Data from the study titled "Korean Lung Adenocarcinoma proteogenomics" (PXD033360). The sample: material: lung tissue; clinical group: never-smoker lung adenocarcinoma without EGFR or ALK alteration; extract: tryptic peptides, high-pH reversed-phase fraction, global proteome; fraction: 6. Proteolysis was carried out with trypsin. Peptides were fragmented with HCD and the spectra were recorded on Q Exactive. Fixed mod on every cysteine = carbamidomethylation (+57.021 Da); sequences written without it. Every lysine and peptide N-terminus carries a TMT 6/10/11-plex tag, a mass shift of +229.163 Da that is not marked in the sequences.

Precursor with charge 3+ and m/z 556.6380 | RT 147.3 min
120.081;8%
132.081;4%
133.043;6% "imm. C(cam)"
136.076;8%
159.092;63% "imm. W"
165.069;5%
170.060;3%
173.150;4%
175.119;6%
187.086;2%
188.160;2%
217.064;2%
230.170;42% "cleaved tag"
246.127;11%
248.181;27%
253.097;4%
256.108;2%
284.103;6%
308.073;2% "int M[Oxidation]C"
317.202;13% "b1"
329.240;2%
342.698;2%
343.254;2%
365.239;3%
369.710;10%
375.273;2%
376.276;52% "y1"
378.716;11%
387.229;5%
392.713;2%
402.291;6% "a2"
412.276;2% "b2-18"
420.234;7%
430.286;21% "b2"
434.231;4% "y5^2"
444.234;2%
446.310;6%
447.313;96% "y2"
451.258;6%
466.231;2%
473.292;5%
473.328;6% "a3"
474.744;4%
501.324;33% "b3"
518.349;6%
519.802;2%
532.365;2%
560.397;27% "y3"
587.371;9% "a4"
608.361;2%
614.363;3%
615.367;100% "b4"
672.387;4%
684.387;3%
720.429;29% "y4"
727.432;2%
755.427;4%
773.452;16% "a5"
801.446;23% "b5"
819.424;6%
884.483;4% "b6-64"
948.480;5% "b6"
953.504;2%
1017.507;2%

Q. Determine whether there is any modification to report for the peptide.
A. Yes. To be listed: oxidation on M6.

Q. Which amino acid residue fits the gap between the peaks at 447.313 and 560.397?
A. The gap is 113.084, which matches leucine or isoleucine (L/I), residue mass 113.084.

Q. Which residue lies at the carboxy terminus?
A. Lysine (K)

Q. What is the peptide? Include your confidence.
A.
  SLANWM[Oxidation]CLAK (confidence 99%)

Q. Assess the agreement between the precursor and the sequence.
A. We calculate m/z 556.6386, so the error is -1.1 ppm.

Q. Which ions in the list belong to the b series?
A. b1, b2, b3, b4, b5 and b6.